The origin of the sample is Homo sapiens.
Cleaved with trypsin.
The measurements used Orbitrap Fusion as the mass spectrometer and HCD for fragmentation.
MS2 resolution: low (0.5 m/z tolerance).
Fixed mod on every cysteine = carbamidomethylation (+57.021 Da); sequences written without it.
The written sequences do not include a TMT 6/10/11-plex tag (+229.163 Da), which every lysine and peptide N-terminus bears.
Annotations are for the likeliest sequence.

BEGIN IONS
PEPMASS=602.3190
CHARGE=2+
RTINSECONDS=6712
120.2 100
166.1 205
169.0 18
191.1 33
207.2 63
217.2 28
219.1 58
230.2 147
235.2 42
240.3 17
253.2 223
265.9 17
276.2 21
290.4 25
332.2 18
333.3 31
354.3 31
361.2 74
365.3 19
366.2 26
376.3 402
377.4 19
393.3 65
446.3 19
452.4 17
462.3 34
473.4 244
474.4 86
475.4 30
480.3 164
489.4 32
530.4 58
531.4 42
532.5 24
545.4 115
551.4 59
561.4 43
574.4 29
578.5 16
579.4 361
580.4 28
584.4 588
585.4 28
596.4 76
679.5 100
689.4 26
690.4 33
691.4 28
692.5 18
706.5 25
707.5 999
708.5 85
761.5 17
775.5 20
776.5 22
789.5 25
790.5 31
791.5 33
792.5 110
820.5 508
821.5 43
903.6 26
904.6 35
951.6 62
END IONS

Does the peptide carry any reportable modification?
No.

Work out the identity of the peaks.
166.1: y1 +F, 253.2: y2 +S, 393.3: b1 +Y, 480.3: b2 +S, 579.4: b3 +V, 707.5: b4 +Q, 820.5: b5 +L, 951.6: b6 +M, 235.2: y2-H2O, 366.2: y3-H2O, 706.5: y6-H2O, 462.3: b2-H2O, 561.4: b3-H2O, 689.4: b4-H2O, 690.4: b4-NH3, 365.3: a1, 452.4: a2, 551.4: a3, 679.5: a4, 792.5: a5, 120.2: imm. F, 580.4: b3 M+1, 708.5: b4 M+1, 821.5: b5 M+1

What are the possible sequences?
- YSVQLMSF, 99%

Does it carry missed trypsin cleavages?
Missed sites: 0.

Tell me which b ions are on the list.
b1, b2, b3, b4, b5 and b6.

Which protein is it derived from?
Lysosome-associated membrane glycoprotein 1 (LAMP1, P11279), residues 111 to 118.